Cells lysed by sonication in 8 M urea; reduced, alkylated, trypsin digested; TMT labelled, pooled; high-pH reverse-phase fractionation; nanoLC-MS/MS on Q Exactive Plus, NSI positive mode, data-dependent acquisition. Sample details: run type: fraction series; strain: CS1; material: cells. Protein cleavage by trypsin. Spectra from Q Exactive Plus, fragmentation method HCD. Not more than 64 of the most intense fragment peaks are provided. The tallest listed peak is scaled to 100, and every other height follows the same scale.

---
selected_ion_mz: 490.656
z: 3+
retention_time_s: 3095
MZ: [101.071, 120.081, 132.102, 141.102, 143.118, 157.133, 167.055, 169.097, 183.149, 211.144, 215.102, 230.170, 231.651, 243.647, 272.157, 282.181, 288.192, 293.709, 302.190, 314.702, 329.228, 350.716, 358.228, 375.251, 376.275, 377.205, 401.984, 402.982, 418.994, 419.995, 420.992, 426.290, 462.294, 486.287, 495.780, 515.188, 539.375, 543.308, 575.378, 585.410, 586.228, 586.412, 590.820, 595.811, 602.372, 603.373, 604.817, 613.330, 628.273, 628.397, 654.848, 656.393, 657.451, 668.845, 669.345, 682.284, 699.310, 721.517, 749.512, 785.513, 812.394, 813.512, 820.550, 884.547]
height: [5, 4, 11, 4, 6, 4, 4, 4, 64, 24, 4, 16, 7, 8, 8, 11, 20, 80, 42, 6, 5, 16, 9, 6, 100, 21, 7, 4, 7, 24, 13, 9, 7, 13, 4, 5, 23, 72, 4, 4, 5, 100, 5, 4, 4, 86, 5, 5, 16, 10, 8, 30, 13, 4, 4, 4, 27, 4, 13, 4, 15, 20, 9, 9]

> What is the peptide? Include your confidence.
(+229.16)-M(+15.99)LLPLAPIK(+229.16)
Certainty: confident

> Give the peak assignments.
[(141.10, "int(AP-CO)"), (169.10, "int(AP)"), (183.15, "int(LP-CO)"), (211.14, "int(LP)"), (230.17, "intact tag"), (282.18, "int(PLA)"), (293.71, "y3^2"), (329.23, "y4^2"), (376.28, "y1"), (377.21, "b1"), (426.29, "b2-CH4SO"), (462.29, "a2"), (539.38, "b3-CH4SO"), (575.38, "a3"), (586.41, "y3"), (603.37, "b3"), (657.45, "y4"), (749.51, "b5-CH4SO"), (785.51, "a5"), (813.51, "b5"), (820.55, "b6-CH4SO"), (884.55, "b6")]

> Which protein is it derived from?
Alcohol dehydrogenase (DQK91_04400, A0A6P1ZLB7), residues 378 to 386.

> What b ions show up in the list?
b1, b3, b5 and b6.

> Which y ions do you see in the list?
y1, y3 and y4.